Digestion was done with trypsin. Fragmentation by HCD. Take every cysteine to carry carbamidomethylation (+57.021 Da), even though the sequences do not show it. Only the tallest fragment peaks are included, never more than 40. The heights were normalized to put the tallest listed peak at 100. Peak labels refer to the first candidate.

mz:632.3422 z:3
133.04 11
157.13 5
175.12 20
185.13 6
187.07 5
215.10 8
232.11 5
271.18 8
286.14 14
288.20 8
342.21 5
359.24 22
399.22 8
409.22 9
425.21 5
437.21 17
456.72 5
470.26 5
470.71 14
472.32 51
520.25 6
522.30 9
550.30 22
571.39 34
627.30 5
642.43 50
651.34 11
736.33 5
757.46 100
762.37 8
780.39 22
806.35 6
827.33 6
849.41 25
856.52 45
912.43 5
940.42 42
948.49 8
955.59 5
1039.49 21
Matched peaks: C(cam) immonium (133.04) | a2 (157.13) | y1 (175.12) | b2 (185.13) | int AD (187.07) | int VD (215.10) | y2-NH3 (271.18) | int VDA (286.14) | y2 (288.20) | y3-NH3 (342.21) | y3 (359.24) | a4 (409.22) | b4 (437.21) | b8(2+) (470.71) | y4 (472.32) | b9(2+) (520.25) | a5 (522.30) | b5 (550.30) | y5 (571.39) | b11(2+) (627.30) | y6 (642.43) | b6 (651.34) | y7 (757.46) | b7-H2O (762.37) | b7 (780.39) | y8 (856.52) | a8 (912.43) | b8 (940.42) | y9 (955.59) | b9 (1039.49)
Proposed peptides:
#1 LADHITECVVDAVLAIR 99%
Modifications: only the fixed ones; Formula: C82H139N23O26S; Precursor error: +3.4 ppm; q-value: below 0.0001; Observed mass: 1894.005 Da